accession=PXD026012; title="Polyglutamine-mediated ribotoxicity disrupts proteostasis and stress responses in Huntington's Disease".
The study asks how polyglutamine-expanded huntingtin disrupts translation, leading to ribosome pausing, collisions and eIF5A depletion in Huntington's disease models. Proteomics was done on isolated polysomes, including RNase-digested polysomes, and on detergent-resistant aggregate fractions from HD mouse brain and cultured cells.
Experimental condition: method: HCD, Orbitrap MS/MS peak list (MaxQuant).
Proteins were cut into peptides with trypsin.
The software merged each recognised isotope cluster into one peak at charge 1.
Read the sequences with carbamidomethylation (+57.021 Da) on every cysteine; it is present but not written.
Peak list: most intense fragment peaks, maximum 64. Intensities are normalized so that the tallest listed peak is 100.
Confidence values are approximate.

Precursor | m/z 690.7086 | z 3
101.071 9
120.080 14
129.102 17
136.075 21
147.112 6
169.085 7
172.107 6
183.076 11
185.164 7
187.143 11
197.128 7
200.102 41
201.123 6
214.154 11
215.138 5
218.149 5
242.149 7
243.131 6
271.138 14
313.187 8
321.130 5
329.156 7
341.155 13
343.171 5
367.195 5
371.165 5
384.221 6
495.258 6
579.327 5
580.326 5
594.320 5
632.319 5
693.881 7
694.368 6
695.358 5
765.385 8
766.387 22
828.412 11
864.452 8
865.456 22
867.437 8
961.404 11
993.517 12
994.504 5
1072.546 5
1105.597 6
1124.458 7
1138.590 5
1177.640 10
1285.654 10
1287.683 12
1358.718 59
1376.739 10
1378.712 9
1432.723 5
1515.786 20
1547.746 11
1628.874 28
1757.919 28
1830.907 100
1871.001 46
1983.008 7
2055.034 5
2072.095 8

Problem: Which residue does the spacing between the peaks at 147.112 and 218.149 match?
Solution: The gap comes to 71.037. The residue that fits is alanine (A), residue mass 71.037.

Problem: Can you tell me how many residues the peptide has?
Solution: Length: 19 residues.

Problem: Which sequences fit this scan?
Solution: AQLELEVSKAQQLADVEAK (confidence 0.99)

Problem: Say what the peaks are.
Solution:
1871.001 → y17
200.102 → b2
1628.874 → y15
1757.919 → y16
766.387 → b7-NH3
1515.786 → y14
129.102 → y1-H2O
1287.683 → y12
183.076 → b2-NH3
101.071 → imm(Q)
313.187 → b3
693.881 → y13²⁺
147.112 → y1
172.107 → a2
201.123 → y2-NH3
218.149 → y2
632.319 → y6
1072.546 → y10

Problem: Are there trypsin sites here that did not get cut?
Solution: Number missed: 1, directly after K9.

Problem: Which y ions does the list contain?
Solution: y1, y2, y6, y10, y12, y13, y14, y15, y16 and y17.